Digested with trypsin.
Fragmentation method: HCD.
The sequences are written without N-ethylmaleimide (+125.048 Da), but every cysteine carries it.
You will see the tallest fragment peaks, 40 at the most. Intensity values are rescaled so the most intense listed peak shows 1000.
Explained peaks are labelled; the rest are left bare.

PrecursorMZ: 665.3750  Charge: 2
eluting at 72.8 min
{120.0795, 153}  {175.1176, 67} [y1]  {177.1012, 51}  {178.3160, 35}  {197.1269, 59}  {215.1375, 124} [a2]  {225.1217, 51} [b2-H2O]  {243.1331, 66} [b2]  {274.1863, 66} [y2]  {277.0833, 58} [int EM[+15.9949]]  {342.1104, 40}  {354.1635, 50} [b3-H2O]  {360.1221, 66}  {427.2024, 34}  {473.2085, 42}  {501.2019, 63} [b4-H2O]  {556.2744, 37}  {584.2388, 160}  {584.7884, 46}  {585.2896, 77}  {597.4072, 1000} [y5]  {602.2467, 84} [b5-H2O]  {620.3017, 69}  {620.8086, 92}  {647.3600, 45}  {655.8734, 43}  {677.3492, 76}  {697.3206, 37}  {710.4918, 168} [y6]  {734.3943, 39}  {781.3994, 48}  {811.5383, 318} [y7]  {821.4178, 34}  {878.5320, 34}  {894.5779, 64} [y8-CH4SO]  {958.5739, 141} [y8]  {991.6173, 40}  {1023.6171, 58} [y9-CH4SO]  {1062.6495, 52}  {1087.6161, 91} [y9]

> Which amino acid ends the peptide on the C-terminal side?
R (arginine).

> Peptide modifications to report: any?
Yes (oxidation on M4).

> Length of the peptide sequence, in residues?
The peptide is 11 residues long.

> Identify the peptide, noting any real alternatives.
ELEM[+15.9949]TIPLIVR
Probability: 99%

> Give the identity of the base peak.
The ion at m/z 597.4072 is y5, corresponding to the last 5 residues (PLIVR), charge 1+.

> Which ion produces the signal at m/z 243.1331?
The peak at m/z 243.1331 is the ion b2, which here means the first 2 residues (EL), charge 1+.

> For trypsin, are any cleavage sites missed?
Missed sites: 0.